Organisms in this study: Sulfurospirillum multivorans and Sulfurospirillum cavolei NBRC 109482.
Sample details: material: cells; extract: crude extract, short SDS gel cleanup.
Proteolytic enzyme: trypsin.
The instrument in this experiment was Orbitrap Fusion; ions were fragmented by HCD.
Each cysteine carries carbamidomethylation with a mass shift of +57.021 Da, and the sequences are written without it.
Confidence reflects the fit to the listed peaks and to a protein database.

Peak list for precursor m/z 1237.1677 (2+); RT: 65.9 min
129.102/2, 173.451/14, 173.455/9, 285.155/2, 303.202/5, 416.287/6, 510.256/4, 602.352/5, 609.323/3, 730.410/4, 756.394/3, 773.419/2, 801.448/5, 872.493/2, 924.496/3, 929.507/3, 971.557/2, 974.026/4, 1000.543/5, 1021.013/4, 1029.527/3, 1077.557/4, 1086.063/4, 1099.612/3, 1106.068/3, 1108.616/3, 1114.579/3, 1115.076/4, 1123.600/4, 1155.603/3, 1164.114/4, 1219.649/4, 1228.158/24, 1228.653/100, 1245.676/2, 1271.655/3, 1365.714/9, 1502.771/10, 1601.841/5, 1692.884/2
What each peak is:
y3: 303.202
y4: 416.287
y6: 602.352
y7: 730.410
y8: 801.448
y9: 929.507
y10: 1000.543
y11: 1099.612
y12: 1228.653
y13: 1365.714
y14: 1502.771
y15: 1601.841
y17 2+: 924.496
y18 2+: 974.026
y21 2+: 1123.600
b3: 285.155
b7: 773.419
b8: 872.493
b9: 971.557
b10: 1108.616
b11: 1245.676
b19 2+: 1029.527
b20 2+: 1086.063
b21 2+: 1114.579
b22 2+: 1164.114
y1-H2O: 129.102
b5-NH3: 510.256
b6-NH3: 609.323
b7-NH3: 756.394
b19-NH3 2+: 1021.013
b20-NH3 2+: 1077.557
b21-NH3 2+: 1106.068
b22-NH3 2+: 1155.603
precursor-H2O 2+: 1228.158
b21 2+ 13C: 1115.076
Top hit: QVGLEVFVVHHEVAQAQGEIGVK
Assignment confidence: 99%
Molecular formula: C111H177N31O33; Monoisotopic mass: 2472.3125 Da; Precursor error: +3.4 ppm; Intensity explained: 89%; Protein: Glutamine synthetase (glnA, A0AA86E056); Location: 208-230; Protein's organism: Sulfurospirillum multivorans; Neutral mass: 2472.321 Da